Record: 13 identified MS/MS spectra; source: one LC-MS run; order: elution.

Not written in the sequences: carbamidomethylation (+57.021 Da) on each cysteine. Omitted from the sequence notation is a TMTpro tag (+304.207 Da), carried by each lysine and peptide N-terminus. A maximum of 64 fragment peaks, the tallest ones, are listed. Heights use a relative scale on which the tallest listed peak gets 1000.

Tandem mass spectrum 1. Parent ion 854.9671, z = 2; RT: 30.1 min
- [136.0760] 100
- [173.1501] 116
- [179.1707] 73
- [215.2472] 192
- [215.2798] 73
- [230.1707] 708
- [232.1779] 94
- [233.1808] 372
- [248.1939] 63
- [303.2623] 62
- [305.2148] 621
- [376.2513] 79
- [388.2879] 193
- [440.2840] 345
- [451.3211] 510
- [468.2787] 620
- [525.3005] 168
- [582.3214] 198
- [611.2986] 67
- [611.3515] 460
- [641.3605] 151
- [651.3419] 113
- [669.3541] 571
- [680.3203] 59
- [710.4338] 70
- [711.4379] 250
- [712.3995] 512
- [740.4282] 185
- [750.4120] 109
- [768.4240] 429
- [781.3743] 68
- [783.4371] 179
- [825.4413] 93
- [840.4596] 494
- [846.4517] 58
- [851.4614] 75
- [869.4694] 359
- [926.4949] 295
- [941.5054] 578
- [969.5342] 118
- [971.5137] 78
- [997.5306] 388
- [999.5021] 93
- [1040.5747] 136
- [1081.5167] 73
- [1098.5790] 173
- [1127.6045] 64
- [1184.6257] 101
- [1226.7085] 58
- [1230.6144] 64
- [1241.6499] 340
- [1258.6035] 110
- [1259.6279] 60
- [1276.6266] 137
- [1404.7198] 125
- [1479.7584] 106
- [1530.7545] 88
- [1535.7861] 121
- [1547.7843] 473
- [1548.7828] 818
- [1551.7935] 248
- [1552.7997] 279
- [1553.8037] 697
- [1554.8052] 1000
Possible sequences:
- YGGSVTGATCK (99%)
Peak identities:
305.21,tag ion
468.28,b1
941.51,y6
669.35,b4
712.40,y3
451.32,y1
840.46,y5
611.35,y2
768.42,b5
997.53,b8
869.47,b6
440.28,a1
1241.65,y10
926.49,b7
582.32,b3
740.43,a5
783.44,y4
1098.58,b9
525.30,b2
641.36,a4
1040.57,y7
969.53,a8
651.34,b4-H2O
1258.60,b10
750.41,b5-H2O
1184.63,y9
136.08,Imm-Y
851.46,b6-H2O
1127.60,y8
1230.61,a10
846.45,parent-NH3++

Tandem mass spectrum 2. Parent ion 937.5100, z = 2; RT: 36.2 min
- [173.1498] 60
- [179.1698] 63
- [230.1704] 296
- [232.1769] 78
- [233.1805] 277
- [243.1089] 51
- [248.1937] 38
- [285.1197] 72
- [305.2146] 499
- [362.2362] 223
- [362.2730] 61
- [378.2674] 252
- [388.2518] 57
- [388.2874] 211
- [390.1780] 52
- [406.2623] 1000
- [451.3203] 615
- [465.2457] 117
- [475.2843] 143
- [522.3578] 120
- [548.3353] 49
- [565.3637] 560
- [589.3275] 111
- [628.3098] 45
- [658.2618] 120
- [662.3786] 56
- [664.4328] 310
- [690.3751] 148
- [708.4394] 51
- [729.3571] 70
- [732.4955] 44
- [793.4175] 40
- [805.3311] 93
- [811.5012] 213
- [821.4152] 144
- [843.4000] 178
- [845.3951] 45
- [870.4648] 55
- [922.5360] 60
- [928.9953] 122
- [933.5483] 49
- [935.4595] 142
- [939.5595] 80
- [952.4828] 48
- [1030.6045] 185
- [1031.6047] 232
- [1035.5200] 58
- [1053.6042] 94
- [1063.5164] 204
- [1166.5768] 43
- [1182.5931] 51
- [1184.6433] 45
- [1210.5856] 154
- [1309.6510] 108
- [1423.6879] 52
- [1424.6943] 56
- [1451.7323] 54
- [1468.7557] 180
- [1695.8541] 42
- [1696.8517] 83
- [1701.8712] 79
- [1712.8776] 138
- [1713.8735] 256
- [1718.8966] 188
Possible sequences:
- CYTNPPQWAK via the M+1 peak (90%)
Peak identities:
451.32,y1
305.21,tag ion
1031.60,y6 M+1
1030.60,y6
843.40,b4
522.36,y2
465.25,b1
729.36,b3
708.44,y3
933.55,y5
628.31,b2

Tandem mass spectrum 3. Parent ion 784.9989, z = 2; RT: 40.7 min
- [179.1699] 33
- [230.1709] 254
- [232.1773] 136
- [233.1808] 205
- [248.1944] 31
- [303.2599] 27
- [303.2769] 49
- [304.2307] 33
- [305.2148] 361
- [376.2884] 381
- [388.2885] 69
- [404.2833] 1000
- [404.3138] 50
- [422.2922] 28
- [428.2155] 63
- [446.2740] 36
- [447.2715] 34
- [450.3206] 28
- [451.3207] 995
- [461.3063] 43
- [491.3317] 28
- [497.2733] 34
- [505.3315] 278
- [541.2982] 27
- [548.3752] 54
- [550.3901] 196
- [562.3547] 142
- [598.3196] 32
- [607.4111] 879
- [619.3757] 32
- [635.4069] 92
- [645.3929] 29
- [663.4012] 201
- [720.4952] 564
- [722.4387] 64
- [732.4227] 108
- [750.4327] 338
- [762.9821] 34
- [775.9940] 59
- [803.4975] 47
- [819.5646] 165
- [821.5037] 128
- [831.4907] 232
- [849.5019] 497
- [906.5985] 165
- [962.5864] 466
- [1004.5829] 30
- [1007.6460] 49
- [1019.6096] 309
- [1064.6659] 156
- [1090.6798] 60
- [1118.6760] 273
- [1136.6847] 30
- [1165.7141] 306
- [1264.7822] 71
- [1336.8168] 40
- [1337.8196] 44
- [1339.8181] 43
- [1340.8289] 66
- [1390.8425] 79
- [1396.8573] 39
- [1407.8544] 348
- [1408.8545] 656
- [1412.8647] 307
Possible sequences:
- VTGTSVLGVK (99%)
Peak identities:
404.28,b1
451.32,y1
607.41,y3
720.50,y4
849.50,b6
962.59,b7
376.29,a1
305.21,tag ion
750.43,b5
1019.61,b8
1165.71,y9
505.33,b2
1118.68,b9
831.49,b6-H2O
663.40,b4
550.39,y2
906.60,y6
819.56,y5
1064.67,y8
562.35,b3
821.50,a6
732.42,b5-H2O
635.41,a4
722.44,a5
1090.68,a9
775.99,parent-H2O++
1007.65,y7
645.39,b4-H2O

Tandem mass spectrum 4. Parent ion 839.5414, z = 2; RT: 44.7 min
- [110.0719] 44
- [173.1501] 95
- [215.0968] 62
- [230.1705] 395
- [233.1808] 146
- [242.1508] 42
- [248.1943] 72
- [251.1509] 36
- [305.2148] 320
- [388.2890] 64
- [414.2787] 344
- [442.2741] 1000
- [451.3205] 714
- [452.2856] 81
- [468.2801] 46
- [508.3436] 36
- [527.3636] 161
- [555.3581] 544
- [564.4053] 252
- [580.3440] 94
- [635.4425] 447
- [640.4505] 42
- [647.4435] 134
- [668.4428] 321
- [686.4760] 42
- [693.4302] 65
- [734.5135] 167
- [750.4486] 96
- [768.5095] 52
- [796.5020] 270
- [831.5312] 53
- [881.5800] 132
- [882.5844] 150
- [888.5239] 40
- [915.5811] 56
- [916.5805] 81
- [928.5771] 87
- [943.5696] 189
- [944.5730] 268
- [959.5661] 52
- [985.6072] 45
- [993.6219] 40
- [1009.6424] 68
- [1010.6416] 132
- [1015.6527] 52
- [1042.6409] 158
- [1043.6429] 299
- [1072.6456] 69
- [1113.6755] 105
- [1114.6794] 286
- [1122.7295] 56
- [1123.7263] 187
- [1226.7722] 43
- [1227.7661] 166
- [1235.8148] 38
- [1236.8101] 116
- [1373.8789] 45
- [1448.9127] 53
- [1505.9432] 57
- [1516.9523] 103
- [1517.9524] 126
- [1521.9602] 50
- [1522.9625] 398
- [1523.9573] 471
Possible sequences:
- HILQFVAIK via the M+1 peak (99%)
Peak identities:
442.27,b1
451.32,y1
555.36,b2
635.44,y3
414.28,a1
668.44,b3
305.21,tag ion
1043.64,b6 M+1
1114.68,b7 M+1
796.50,b4
944.57,b5 M+1
564.41,y2
943.57,b5
1123.73,y7 M+1
734.51,y4
527.36,a2
1042.64,b6
882.58,y5 M+1
1010.64,y6 M+1
881.58,y5
1236.81,y8 M+1
1113.68,b7
916.58,a5 M+1
1009.64,y6
1122.73,y7
915.58,a5
768.51,a4
110.07,Imm-H
640.45,a3
242.15,int LQ
1235.81,y8

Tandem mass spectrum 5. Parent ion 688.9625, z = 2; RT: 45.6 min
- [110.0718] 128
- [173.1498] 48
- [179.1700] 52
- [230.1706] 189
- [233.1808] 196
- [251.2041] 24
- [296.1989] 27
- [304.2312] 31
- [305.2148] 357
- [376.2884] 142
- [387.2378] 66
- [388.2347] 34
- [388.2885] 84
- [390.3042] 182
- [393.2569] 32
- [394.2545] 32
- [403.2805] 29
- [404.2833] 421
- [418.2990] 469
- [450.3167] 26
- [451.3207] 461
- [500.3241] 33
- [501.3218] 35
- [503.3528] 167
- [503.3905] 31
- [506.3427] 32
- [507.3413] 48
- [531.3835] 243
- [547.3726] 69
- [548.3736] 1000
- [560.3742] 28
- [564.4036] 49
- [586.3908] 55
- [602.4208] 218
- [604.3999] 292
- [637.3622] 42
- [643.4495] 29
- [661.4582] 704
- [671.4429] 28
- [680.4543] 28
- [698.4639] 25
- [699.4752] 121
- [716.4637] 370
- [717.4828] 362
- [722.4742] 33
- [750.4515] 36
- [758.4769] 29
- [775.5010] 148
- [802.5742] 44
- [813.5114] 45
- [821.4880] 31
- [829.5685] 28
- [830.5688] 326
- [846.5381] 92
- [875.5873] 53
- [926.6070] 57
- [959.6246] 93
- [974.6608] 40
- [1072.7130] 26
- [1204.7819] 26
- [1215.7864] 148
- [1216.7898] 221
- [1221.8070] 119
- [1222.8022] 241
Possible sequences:
- LLANPLK (99%)
Peak identities:
661.46,y3
418.30,b1
451.32,y1
716.46,b4
305.21,tag ion
531.38,b2
602.42,b3
390.30,a1
775.50,y4
959.62,y6
846.54,y5
547.37,y2-NH3
926.61,b6
564.40,y2
813.51,b5
503.39,a2
758.48,y4-NH3
643.45,y3-H2O
680.45,parent-NH3++

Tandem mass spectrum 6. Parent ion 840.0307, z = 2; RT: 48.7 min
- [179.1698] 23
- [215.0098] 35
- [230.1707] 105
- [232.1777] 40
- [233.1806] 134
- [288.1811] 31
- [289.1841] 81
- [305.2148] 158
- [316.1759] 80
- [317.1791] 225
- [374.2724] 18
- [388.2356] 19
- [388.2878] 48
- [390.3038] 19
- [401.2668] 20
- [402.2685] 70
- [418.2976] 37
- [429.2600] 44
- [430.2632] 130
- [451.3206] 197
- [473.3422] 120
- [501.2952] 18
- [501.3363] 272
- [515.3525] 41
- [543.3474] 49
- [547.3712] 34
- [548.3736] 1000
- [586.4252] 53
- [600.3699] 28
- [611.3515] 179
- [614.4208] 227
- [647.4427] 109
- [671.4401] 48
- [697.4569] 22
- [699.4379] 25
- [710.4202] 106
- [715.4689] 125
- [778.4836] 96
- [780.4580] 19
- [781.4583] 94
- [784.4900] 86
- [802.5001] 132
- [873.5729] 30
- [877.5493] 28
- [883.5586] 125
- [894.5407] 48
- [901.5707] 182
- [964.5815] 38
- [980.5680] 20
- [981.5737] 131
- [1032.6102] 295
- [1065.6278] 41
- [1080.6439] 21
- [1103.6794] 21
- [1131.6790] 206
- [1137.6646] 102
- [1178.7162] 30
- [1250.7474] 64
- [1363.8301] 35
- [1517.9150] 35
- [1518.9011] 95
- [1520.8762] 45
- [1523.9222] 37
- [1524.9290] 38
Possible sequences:
- PVLTSVMVPK (90%)
Peak identities:
548.37,y2
1032.61,b7
501.34,b2
614.42,b3
1131.68,b8
451.32,y1
901.57,b6
305.21,tag ion
802.50,b5
883.56,b6-H2O
715.47,b4
473.34,a2
647.44,y3
778.48,y4
784.49,b5-H2O
402.27,b1
586.43,a3
1065.63,y7
964.58,y6
1178.72,y8
873.57,a6
877.55,y5
697.46,b4-H2O
1103.68,a8
374.27,a1

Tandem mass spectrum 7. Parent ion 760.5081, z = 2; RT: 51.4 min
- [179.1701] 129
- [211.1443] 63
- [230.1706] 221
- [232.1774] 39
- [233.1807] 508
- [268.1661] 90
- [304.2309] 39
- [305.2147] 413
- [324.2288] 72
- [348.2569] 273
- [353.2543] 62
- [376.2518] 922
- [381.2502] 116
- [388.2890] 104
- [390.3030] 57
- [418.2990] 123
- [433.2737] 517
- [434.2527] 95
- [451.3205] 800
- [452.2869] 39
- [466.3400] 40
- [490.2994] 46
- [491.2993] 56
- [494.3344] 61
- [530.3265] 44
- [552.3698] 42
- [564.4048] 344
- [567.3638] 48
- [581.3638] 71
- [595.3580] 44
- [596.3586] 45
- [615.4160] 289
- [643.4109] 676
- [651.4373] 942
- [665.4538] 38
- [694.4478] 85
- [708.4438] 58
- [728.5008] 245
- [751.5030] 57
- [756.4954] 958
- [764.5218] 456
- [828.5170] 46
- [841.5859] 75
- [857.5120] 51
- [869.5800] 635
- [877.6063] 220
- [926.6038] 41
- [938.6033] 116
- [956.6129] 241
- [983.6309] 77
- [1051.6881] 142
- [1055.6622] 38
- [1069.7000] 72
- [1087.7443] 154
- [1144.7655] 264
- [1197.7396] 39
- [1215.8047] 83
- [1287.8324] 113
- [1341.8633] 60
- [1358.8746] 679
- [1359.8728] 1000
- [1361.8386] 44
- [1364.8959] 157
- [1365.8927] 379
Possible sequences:
- AGPLLISLK (99%)
Peak identities:
756.50,b5
651.44,y3
376.25,b1
451.32,y1
643.41,b4
869.58,b6
433.27,b2
764.52,y4
305.21,tag ion
564.40,y2
615.42,a4
348.26,a1
1144.77,y8
728.50,a5
956.61,b7
877.61,y5
1087.74,y7
1051.69,b8-H2O
938.60,b7-H2O
381.25,int GPLL
268.17,int GPL
841.59,a6
324.23,int PLL
1069.70,b8
211.14,int PL
751.50,parent-H2O++
530.33,b3

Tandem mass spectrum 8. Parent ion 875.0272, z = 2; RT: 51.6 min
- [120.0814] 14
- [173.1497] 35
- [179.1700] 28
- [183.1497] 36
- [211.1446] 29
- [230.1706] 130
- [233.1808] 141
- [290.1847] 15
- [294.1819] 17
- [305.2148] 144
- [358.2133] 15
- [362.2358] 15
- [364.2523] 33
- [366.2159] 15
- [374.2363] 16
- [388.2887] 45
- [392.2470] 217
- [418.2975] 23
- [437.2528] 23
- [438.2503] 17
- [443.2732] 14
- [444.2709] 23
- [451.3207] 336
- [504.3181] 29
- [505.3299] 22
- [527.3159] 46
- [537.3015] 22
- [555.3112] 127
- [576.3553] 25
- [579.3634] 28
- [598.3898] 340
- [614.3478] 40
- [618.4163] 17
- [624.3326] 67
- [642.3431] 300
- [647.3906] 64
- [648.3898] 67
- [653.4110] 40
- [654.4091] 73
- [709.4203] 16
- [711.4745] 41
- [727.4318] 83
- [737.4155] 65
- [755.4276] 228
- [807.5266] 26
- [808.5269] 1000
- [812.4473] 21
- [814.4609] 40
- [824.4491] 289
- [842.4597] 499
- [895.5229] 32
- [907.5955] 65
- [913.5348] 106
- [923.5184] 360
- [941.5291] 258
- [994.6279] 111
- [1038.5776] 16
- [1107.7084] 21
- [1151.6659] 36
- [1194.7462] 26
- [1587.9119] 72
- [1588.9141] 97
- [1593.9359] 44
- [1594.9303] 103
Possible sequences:
- SYSISVPIFK (99%)
Peak identities:
808.53,y4
842.46,b5
923.52,b6-H2O
598.39,y2
451.32,y1
642.34,b3
824.45,b5-H2O
941.53,b6
755.43,b4
392.25,b1
305.21,tag ion
555.31,b2
994.63,y6
913.53,a6
727.43,a4
624.33,b3-H2O
737.42,b4-H2O
907.60,y5
527.32,a2
711.47,y3
814.46,a5
614.35,a3
183.15,int PI-CO
1151.67,b8
364.25,a1
211.14,int PI
1194.75,y8
537.30,b2-H2O
1107.71,y7
1038.58,b7
358.21,int PIF
120.08,Imm-F

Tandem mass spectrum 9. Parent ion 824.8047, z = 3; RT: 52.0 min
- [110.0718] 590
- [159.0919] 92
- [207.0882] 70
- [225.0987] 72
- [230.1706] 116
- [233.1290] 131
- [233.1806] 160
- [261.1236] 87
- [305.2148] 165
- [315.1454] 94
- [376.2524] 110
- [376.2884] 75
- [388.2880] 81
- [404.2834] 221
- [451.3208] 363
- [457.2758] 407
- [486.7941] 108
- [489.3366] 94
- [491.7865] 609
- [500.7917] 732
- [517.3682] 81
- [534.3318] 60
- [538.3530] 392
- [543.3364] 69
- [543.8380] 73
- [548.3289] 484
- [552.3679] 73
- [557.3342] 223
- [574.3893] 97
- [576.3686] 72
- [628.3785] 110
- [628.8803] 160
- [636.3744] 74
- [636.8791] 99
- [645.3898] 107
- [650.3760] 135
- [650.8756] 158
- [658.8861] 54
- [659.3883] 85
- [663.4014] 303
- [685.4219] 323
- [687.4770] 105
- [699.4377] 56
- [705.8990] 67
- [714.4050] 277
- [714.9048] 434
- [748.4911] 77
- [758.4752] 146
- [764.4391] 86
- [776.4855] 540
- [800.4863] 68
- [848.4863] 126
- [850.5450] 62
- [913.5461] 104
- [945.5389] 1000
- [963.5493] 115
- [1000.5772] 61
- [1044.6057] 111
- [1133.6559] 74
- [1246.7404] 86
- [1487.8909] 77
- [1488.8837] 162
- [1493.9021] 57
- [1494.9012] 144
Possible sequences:
- AISSIHSLWQVPYFSK via the M+1 peak (99%)
Peak identities:
945.54,y5
500.79,b7++
491.79,b7-H2O++
110.07,Imm-H
776.49,b5
548.33,b8-H2O++
714.90,b10++ M+1
457.28,b6++
538.35,y2
451.32,y1
685.42,y3
663.40,b4
714.41,b10++
557.33,b8++
305.21,tag ion
650.88,b9++ M+1
758.48,b5-H2O
650.38,b9++
233.13,int PY-CO
848.49,y4
1044.61,y6
376.25,b1
645.39,b4-H2O
913.55,b6
315.15,int WQ
489.34,b2
159.09,Imm-W
261.12,int PY
748.49,a5
576.37,b3
225.10,int HS
207.09,int HS-H2O
1000.58,b7

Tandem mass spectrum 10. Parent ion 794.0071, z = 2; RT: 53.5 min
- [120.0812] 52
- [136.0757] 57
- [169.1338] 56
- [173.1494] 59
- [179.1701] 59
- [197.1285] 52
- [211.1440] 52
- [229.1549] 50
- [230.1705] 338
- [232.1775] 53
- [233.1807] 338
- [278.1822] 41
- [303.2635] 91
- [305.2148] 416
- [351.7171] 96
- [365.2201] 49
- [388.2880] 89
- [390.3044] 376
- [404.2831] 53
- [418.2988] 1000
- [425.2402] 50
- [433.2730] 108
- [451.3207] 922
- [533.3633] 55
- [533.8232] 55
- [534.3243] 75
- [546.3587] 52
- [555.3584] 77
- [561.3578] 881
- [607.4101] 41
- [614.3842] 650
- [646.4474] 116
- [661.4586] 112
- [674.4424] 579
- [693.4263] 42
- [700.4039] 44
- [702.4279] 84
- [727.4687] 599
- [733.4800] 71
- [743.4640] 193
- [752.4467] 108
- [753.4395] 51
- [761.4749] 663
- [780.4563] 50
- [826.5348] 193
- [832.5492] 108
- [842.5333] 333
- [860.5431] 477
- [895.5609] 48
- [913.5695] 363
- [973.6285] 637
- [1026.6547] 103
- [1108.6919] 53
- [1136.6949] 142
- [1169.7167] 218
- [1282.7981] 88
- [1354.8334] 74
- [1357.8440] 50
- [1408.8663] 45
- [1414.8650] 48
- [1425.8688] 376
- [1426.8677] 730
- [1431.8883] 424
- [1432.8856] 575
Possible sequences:
- LE[Methyl]LSVLYK (90%)
Peak identities:
418.30,b1
451.32,y1
561.36,b2
761.47,b4
614.38,y2
973.63,b6
727.47,y3
674.44,b3
860.54,b5
305.21,tag ion
390.30,a1
913.57,y5
842.53,b5-H2O
1169.72,y7
743.46,b4-H2O
826.53,y4
1136.69,b7
646.45,a3
832.55,a5
1026.65,y6
733.48,a4
136.08,Imm-Y
533.36,a2
1108.69,a7
895.56,y5-H2O

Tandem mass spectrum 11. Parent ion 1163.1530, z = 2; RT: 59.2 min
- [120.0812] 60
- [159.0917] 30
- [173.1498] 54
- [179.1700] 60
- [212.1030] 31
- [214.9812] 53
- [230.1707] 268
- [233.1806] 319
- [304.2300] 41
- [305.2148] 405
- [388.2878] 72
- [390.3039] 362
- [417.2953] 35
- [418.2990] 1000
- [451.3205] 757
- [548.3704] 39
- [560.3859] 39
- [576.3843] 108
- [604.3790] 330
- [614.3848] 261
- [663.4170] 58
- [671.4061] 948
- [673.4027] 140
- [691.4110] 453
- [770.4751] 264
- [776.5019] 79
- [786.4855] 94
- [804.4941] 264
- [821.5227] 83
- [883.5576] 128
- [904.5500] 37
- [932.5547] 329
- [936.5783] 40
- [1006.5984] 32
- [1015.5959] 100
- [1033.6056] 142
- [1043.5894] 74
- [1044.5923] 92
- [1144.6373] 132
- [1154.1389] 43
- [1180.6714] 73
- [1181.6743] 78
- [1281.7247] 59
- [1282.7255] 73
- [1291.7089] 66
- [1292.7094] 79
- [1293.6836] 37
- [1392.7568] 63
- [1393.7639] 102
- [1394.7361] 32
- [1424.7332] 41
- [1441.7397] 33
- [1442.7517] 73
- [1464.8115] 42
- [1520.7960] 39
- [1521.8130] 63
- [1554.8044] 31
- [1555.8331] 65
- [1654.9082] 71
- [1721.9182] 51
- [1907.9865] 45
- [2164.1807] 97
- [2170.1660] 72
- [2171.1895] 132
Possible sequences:
- LWSLQTFTCLVGYK via the M+1 peak (99%)
Peak identities:
418.30,b1
671.41,y3
451.32,y1
691.41,b3
305.21,tag ion
390.30,a1
604.38,b2
932.55,b5
770.48,y4
804.49,b4
614.38,y2
1033.61,b6
673.40,b3-H2O
1144.64,y7
883.56,y5
576.38,a2
1393.76,y9 M+1
1015.60,b6-H2O
786.49,b4-H2O
1044.59,y6 M+1
1292.71,y8 M+1
776.50,a4
1181.67,b7 M+1
1043.59,y6
1282.73,b8 M+1
1442.75,b9 M+1
1180.67,b7
1291.71,y8
1392.76,y9
120.08,Imm-F
1281.72,b8
663.42,a3
1154.14,parent-NH3++
1424.73,b9-NH3
1441.74,b9
159.09,Imm-W

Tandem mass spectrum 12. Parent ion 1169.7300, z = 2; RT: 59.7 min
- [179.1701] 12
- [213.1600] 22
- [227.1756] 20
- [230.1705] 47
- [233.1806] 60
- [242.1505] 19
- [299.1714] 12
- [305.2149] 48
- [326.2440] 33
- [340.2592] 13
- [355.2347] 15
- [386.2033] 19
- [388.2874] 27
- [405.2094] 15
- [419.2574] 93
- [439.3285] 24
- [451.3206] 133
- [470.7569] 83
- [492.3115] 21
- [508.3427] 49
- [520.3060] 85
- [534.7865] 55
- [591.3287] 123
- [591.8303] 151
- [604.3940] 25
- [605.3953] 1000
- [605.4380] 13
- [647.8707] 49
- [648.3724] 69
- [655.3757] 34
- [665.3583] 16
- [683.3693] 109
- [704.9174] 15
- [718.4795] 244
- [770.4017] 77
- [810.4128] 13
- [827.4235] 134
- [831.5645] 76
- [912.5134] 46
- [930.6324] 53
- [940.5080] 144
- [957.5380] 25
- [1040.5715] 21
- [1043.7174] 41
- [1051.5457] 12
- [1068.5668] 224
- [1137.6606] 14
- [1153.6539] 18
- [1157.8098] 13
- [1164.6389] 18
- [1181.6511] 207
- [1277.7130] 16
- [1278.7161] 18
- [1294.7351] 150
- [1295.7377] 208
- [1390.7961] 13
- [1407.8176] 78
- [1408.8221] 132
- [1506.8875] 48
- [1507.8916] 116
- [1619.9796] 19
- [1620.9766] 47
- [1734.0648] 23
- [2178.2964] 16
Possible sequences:
- NTYSGLQLIIVILPGK via the M+1 peak (99%)
Peak identities:
605.40,y3
718.48,y4
1068.57,b7
1295.74,b9 M+1
1181.65,b8
1294.74,b9
940.51,b6
827.42,b5
451.32,y1
1408.82,b10 M+1
1507.89,b11 M+1
683.37,b3
419.26,b1
520.31,b2
1407.82,b10
770.40,b4
831.56,y5
930.63,y6
508.34,y2
305.21,tag ion
1506.89,b11
1620.98,b12 M+1
912.51,a6
1043.72,y7
655.38,a3
326.24,int IIV
439.33,int LIIV
213.16,int IV
492.31,a2
1040.57,a7
227.18,int LI
242.15,int LQ
1619.98,b12
386.20,int SGLQ
1153.65,a8
1278.72,b9-NH3 M+1
665.36,b3-H2O
1277.71,b9-NH3
355.23,int LQL
340.26,int LII
1390.80,b10-NH3
1051.55,b7-NH3
299.17,int GLQ

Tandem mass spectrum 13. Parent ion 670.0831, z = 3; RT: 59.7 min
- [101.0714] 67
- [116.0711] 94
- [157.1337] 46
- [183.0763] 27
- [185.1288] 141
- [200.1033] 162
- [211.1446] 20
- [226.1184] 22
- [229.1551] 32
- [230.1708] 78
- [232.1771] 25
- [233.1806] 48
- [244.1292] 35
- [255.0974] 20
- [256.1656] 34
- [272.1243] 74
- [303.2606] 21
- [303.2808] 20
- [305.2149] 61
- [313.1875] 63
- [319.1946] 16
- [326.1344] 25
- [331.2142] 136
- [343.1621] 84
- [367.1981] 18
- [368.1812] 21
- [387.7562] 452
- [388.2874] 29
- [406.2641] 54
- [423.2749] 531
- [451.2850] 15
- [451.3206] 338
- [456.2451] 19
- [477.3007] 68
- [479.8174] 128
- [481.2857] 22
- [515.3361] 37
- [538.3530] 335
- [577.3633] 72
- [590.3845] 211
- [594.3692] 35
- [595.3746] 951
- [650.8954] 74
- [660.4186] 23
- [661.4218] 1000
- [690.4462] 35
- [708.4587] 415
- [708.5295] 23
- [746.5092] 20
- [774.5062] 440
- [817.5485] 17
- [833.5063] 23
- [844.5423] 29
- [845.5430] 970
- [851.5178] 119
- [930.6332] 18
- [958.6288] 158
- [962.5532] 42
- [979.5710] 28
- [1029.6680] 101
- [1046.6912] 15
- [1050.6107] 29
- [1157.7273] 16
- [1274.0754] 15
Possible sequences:
- TALALAIAQE[Methyl]LGSK (90%)
Peak identities:
661.42,b4
845.54,b6
595.37,y3
774.51,b5
708.46,y4
451.32,y1
538.35,y2
590.38,b3
200.10,int AQ
958.63,b7
185.13,int AL
851.52,y5
1029.67,b8
343.16,int AQE[Methyl]
272.12,int QE[Methyl]
577.36,y3-H2O
477.30,b2
101.07,Imm-Q
313.19,int IAQ
305.21,tag ion
406.26,b1
157.13,int AL-CO
962.55,y6-NH3
244.13,int QE[Methyl]-CO
690.45,y4-H2O
256.17,int ALA
1050.61,y7
979.57,y6
833.51,y5-H2O
481.29,y6-H2O++
746.51,a5
456.25,int IAQE[Methyl]
930.63,a7
817.55,a6
1157.73,b9

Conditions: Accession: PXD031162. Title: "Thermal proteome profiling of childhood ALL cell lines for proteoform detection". Taxon: Homo sapiens. The sample: material: cells; health: childhood B cell precursor acute lymphoblastic leukemia; extract: soluble protein after heat treatment; fraction: 56. Peptides were generated by digestion with trypsin. Data were collected with HCD fragmentation on Q Exactive HF.